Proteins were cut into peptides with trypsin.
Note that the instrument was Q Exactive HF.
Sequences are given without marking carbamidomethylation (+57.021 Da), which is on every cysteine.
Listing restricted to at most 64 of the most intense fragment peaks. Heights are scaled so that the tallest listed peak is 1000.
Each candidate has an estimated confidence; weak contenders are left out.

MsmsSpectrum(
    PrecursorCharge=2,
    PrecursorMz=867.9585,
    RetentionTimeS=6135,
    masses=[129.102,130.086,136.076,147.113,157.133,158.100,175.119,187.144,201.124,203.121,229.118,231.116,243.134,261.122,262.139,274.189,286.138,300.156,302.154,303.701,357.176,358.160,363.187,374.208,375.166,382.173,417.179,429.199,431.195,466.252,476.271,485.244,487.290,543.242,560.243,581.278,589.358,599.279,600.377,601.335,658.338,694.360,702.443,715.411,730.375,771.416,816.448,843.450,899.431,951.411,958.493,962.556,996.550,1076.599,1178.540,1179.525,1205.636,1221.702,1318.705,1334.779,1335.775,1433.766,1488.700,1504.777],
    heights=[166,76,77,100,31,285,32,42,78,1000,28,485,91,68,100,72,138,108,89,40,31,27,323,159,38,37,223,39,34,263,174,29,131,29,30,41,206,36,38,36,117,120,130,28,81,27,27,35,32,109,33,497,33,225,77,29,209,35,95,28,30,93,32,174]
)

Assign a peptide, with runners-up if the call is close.
MVADLENPYLLITDK (high)

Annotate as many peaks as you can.
147.113 = y1, 262.139 = y2, 363.187 = y3, 476.271 = y4, 589.358 = y5, 702.443 = y6, 962.556 = y8, 1076.599 = y9, 1205.636 = y10, 1433.766 = y12, 1504.777 = y13, 231.116 = b2, 302.154 = b3, 417.179 = b4, 129.102 = y1-H2O, 130.086 = y1-NH3, 203.121 = a2, 201.124 = internal DL-CO, 229.118 = internal DL, 243.134 = internal LE, 261.122 = internal PY, 286.138 = internal VAD, 300.156 = internal ADL, 357.176 = internal LEN, 358.160 = internal DLE, 374.208 = internal PYL, 375.166 = internal NPY, 429.199 = internal ADLE, 487.290 = internal PYLL, 600.377 = internal PYLLI, 136.076 = imm Y

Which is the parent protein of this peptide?
Chaperonin GroEL (groEL, Q8CWW6), residues 209 to 223.